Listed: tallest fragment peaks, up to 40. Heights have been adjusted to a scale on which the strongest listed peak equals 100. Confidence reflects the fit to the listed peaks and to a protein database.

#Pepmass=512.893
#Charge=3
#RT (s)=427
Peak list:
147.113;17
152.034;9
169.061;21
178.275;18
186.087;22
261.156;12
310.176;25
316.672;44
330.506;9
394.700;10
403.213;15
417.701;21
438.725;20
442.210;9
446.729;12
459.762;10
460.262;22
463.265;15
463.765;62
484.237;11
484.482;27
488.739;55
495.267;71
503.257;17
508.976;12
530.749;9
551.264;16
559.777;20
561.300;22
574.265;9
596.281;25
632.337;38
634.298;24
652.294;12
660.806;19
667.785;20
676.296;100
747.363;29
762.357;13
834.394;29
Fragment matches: y1 at 147.113; b2-NH3 at 169.061; b2 at 186.087; y3 at 261.156; y5 at 503.257; y12(2+) at 596.281; y6 at 634.298; y13-NH3(2+) at 667.785; y13(2+) at 676.296; y8 at 762.357
Sequence: GQC[Carbamidomethyl]GRDTGAMNQGGK
Confidence: 99%
Mods: carbamidomethylation on C3
Chemical formula: C57H97N23O23S2
Matched intensity: 29%
Bonds covered: 7 of 14
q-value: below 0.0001
Measured neutral mass: 1535.657 Da
Residues the ladder does not order: G1-Q2, G4-T7, G8-A9, N11-Q12

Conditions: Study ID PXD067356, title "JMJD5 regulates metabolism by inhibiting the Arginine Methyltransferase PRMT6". The study covers Homo sapiens and Mus musculus. Enzymatic digestion was performed using trypsin. MS/MS on Orbitrap Fusion Lumos, fragmentation by HCD.